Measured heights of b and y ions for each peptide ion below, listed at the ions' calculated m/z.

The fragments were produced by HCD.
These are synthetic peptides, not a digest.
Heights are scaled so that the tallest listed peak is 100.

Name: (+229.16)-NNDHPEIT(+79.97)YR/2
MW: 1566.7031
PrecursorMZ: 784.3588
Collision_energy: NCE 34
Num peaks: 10
175.119 19 y1+
338.182 25 y2+
344.213 7 b1+
458.256 3 b2+
468.722 6 b6++
525.264 4 b7++
573.283 100 b3+
710.342 30 b4+
936.437 15 b6+
1049.521 4 b7+

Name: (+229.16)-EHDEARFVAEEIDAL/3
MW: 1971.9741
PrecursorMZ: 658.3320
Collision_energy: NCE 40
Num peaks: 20
132.102 44 y1+
203.139 25 y2+
248.639 4 b2++
306.153 4 b3++
359.213 25 b1+
370.674 5 b4++
406.193 2 b5++
484.243 19 b6++
496.272 7 b2+
557.778 12 b7++
607.312 24 b8++
611.299 37 b3+
642.830 35 b9++
707.352 90 b10++
740.341 11 b4+
771.873 100 b11++
811.378 3 b5+
828.415 8 b12++
885.928 48 b13++
1413.696 3 b10+

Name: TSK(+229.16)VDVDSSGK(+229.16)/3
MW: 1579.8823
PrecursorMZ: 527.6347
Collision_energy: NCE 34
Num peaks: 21
189.087 15 b2+
260.668 6 y3++
273.676 6 b3++
304.184 4 y4++
323.210 5 b4++
376.276 26 y1+
380.724 32 b5++
433.297 96 y2+
487.771 6 b7++
520.329 85 y3+
531.287 3 b8++
546.345 57 b3+
607.361 90 y4+
645.413 18 b4+
696.909 4 y9++
722.388 100 y5+
760.440 40 b5+
821.457 20 y6+
859.509 6 b6+
936.484 12 y7+
974.536 5 b7+

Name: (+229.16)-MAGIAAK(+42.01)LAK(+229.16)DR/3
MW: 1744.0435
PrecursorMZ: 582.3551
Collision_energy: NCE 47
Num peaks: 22
175.119 100 y1+
290.146 9 y2+
361.211 48 b1+
432.248 30 b2+
489.269 89 b3+
501.319 5 y6++
536.837 7 y7++
572.356 6 y8++
602.353 65 b4+
657.409 13 y10++
673.390 60 b5+
692.927 11 y11++
718.441 8 y4+
744.428 21 b6+
785.973 5 b11++
831.525 15 y5+
914.533 12 b7+
1001.630 11 y6+
1027.617 6 b8+
1072.668 15 y7+
1143.705 17 y8+
1313.810 5 y10+

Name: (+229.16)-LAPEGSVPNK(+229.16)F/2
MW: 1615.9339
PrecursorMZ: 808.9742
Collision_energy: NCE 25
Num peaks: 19
343.254 43 b1+
414.291 100 b2+
511.344 1 b3+
523.344 3 y2+
602.332 5 y9++
637.387 1 y3+
637.851 8 y10++
640.387 11 b4+
697.408 3 b5+
726.435 26 b10++
734.440 51 y4+
784.440 8 b6+
833.508 4 y5+
883.509 21 b7+
920.540 2 y6+
977.562 9 y7+
1106.604 1 y8+
1203.657 36 y9+
1274.694 11 y10+

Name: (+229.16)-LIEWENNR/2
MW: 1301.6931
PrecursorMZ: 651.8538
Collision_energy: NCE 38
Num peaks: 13
175.119 50 y1+
289.162 10 y2+
343.254 89 b1+
403.205 50 y3+
456.338 50 b2+
532.247 10 y4+
585.381 100 b3+
718.327 56 y5+
771.460 38 b4+
847.369 28 y6+
900.503 34 b5+
960.453 46 y7+
1014.546 11 b6+

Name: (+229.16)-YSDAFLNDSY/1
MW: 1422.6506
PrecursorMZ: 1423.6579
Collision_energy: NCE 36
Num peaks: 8
393.234 15 b1+
480.266 8 b2+
595.292 100 b3+
666.330 44 b4+
813.398 27 b5+
926.482 5 b6+
1040.525 3 b7+
1155.552 5 b8+

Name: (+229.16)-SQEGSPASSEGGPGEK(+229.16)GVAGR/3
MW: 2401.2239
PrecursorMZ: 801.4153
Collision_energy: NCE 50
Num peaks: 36
175.119 44 y1+
232.140 14 y2+
303.178 17 y3+
317.202 67 b1+
402.246 7 y4+
408.766 5 y6++
445.261 63 b2+
459.267 26 y5+
473.288 1 y7++
550.325 5 y9++
574.303 58 b3+
578.835 3 y10++
607.346 5 y11++
631.325 74 b4+
718.357 100 b5+
758.899 1 y14++
794.418 2 y15++
815.410 5 b6+
816.525 13 y6+
842.944 1 y16++
886.447 15 b7+
972.489 1 b16++
973.479 7 b8+
1002.589 5 y8+
1043.522 2 y20++
1060.511 4 b9+
1099.642 8 y9+
1156.664 4 y10+
1189.553 3 b10+
1213.685 13 y11+
1246.575 2 b11+
1303.596 2 b12+
1429.760 4 y13+
1516.792 3 y14+
1587.829 2 y15+
1684.882 1 y16+